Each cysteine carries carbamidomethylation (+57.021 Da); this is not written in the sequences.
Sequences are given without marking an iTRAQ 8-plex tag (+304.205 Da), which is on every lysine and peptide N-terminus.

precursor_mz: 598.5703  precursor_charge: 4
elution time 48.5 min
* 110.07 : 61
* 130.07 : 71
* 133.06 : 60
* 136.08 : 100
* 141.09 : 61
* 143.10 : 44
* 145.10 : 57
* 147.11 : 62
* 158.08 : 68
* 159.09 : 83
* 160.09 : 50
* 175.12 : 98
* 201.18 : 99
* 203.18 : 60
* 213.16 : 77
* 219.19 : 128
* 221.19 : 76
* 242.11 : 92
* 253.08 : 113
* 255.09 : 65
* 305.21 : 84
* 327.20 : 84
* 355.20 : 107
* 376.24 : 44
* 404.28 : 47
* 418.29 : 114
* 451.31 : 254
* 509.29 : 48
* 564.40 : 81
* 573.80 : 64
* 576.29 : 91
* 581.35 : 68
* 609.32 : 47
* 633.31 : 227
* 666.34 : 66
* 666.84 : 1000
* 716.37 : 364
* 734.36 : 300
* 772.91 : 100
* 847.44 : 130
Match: AGVVRDDEADVLLTGWNTR (confident, 99%)
Formula: C96[13C]7H167N30[15N]O34
Error: +1.0 ppm
Share of listed intensity explained: 55%
Bonds covered: 11 of 18
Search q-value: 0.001
Observed mass: 2390.252 Da
What each peak is:
* 110.07 : 61 (unassigned)
* 130.07 : 71 (unassigned)
* 133.06 : 60 (unassigned)
* 136.08 : 100 (unassigned)
* 141.09 : 61 (unassigned)
* 143.10 : 44 (unassigned)
* 145.10 : 57 (unassigned)
* 147.11 : 62 (unassigned)
* 158.08 : 68 (unassigned)
* 159.09 : 83 (immonium W)
* 160.09 : 50 (unassigned)
* 175.12 : 98 (y1)
* 201.18 : 99 (unassigned)
* 203.18 : 60 (unassigned)
* 213.16 : 77 (int(VL))
* 219.19 : 128 (unassigned)
* 221.19 : 76 (unassigned)
* 242.11 : 92 (unassigned)
* 253.08 : 113 (unassigned)
* 255.09 : 65 (unassigned)
* 305.21 : 84 (unassigned)
* 327.20 : 84 (unassigned)
* 355.20 : 107 (unassigned)
* 376.24 : 44 (b1)
* 404.28 : 47 (unassigned)
* 418.29 : 114 (unassigned)
* 451.31 : 254 (unassigned)
* 509.29 : 48 (b7²⁺)
* 564.40 : 81 (unassigned)
* 573.80 : 64 (b8²⁺)
* 576.29 : 91 (y4)
* 581.35 : 68 (unassigned)
* 609.32 : 47 (b9²⁺)
* 633.31 : 227 (y5)
* 666.34 : 66 (unassigned)
* 666.84 : 1000 (b10²⁺)
* 716.37 : 364 (b11²⁺)
* 734.36 : 300 (y6)
* 772.91 : 100 (b12²⁺)
* 847.44 : 130 (y7)

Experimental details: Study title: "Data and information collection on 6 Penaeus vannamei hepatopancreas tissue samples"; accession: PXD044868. Sample from Penaeus vannamei. Experimental condition: material: hepatopancreas; treatment: white spot syndrome virus infection; time: 12 h post infection. Protein digestion was performed with trypsin. Acquired on Q Exactive HF.